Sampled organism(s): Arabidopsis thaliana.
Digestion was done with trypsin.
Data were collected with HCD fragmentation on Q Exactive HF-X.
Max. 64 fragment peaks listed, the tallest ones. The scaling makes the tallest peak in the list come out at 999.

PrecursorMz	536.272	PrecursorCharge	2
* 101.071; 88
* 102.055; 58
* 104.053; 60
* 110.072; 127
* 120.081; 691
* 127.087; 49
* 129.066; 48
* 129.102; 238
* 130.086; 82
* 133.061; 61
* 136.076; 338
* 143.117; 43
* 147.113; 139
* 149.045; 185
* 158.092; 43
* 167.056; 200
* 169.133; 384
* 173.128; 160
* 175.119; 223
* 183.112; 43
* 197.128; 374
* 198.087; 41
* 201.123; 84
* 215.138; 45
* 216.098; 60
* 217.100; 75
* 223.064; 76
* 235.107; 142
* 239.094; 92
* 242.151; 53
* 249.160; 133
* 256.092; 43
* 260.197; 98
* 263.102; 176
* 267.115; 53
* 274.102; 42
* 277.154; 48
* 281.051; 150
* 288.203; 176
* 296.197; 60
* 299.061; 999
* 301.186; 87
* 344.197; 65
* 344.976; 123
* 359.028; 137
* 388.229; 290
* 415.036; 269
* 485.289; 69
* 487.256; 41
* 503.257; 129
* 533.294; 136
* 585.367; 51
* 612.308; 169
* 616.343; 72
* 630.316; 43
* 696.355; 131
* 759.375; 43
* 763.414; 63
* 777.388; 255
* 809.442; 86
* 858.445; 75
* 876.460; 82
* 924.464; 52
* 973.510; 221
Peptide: FDLYGSEIK (confidence 99%)
Modified residues: none | Chemical formula: C50H74N10O16 | Explained intensity: 27% | Backbone bonds with an ion: 6 of 8 | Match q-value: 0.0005
Ion assignments:
* 101.071; 88 = ?
* 102.055; 58 = imm(E)
* 104.053; 60 = ?
* 110.072; 127 = ?
* 120.081; 691 = imm(F)
* 127.087; 49 = ?
* 129.066; 48 = ?
* 129.102; 238 = y1-18
* 130.086; 82 = y1-17
* 133.061; 61 = ?
* 136.076; 338 = imm(Y)
* 143.117; 43 = ?
* 147.113; 139 = y1
* 149.045; 185 = ?
* 158.092; 43 = ?
* 167.056; 200 = ?
* 169.133; 384 = ?
* 173.128; 160 = ?
* 175.119; 223 = ?
* 183.112; 43 = ?
* 197.128; 374 = ?
* 198.087; 41 = ?
* 201.123; 84 = ?
* 215.138; 45 = ?
* 216.098; 60 = ?
* 217.100; 75 = ?
* 223.064; 76 = ?
* 235.107; 142 = a2
* 239.094; 92 = ?
* 242.151; 53 = ?
* 249.160; 133 = ?
* 256.092; 43 = internal GSE-18
* 260.197; 98 = y2
* 263.102; 176 = b2
* 267.115; 53 = ?
* 274.102; 42 = internal GSE
* 277.154; 48 = ?
* 281.051; 150 = ?
* 288.203; 176 = ?
* 296.197; 60 = ?
* 299.061; 999 = ?
* 301.186; 87 = ?
* 344.197; 65 = ?
* 344.976; 123 = ?
* 359.028; 137 = ?
* 388.229; 290 = ?
* 415.036; 269 = ?
* 485.289; 69 = ?
* 487.256; 41 = ?
* 503.257; 129 = ?
* 533.294; 136 = y5
* 585.367; 51 = ?
* 612.308; 169 = ?
* 616.343; 72 = ?
* 630.316; 43 = ?
* 696.355; 131 = y6
* 759.375; 43 = ?
* 763.414; 63 = ?
* 777.388; 255 = ?
* 809.442; 86 = y7
* 858.445; 75 = ?
* 876.460; 82 = ?
* 924.464; 52 = y8
* 973.510; 221 = ?